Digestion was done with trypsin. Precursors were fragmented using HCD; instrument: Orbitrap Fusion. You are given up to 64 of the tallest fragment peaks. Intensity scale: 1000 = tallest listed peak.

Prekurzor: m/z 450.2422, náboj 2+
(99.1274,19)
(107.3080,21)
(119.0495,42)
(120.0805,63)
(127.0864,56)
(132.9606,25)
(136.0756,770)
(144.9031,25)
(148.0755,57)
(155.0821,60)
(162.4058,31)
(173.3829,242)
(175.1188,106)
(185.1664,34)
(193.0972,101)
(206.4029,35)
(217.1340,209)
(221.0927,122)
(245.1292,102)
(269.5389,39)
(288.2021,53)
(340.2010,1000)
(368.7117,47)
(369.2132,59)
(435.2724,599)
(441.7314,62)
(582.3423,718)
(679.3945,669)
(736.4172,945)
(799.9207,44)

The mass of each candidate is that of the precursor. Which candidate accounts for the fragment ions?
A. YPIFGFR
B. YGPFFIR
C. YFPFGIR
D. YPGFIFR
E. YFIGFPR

B, namely YGPFFIR.

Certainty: 99%
Explained peaks: 340.20: y5 2+, 736.42: y6, 136.08: immonium Y, 582.34: y4, 679.39: y5, 435.27: y3, 217.13: internal PF-CO, 221.09: b2, 175.12: y1, 245.13: internal PF, 193.10: a2, 120.08: immonium F, 441.73: precursor-NH3 2+, 155.08: internal GP, 127.09: internal GP-CO, 288.20: y2, 368.71: y6 2+